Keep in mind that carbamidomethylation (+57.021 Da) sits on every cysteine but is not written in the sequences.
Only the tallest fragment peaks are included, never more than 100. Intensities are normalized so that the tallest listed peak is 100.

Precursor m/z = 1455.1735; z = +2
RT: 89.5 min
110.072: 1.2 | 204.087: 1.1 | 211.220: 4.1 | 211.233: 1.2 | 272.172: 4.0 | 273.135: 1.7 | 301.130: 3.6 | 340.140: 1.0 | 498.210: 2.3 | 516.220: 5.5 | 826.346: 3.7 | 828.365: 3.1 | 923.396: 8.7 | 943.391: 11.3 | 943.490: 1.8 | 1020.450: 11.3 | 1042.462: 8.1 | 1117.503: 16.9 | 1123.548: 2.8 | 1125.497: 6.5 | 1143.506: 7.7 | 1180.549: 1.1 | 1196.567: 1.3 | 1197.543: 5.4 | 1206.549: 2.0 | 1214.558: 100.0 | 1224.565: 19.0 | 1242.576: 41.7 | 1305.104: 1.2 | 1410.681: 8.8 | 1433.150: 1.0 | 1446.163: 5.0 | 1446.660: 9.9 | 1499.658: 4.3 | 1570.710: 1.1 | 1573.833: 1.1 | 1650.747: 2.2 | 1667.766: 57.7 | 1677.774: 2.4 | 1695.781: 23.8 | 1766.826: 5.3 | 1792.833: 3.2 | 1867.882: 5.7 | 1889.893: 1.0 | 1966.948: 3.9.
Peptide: HYTNPSQDVTVPCPVPPPPPCCHPR
Posterior probability: 0.99
Modifications: only the fixed ones | Molecular formula: C126H189N37O37S3 | Monoisotopic mass: 2908.3207 Da | Explained intensity: 94% | Backbone bonds with an ion: 15 of 24 | Measured neutral mass: 2908.332 Da
Peak labels:
- immonium H, 110.072
- y2, 272.172
- a2, 273.135
- b2, 301.130
- b4-H2O, 498.210
- b4, 516.220
- y6, 826.346
- b7, 828.365
- y7, 923.396
- b8, 943.391
- y8, 1020.450
- b9, 1042.462
- y9, 1117.503
- b10-H2O, 1125.497
- b10, 1143.506
- y10, 1214.558
- b11-H2O, 1224.565
- b11, 1242.576
- y23 2+, 1305.104
- y12, 1410.681
- precursor-H2O 2+, 1446.163
- precursor-NH3 2+, 1446.660
- b13, 1499.658
- y13, 1570.710
- y14-NH3, 1650.747
- y14, 1667.766
- b15-H2O, 1677.774
- b15, 1695.781
- y15, 1766.826
- b16, 1792.833
- y16, 1867.882
- b17, 1889.893
- y17, 1966.948

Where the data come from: This one is from Homo sapiens. The sample: material: stimulated saliva; extract: LysC and trypsin digest; method: nano-LC C18 reversed phase, Q Exactive HF, top12 DDA HCD. Peptides were fragmented with HCD.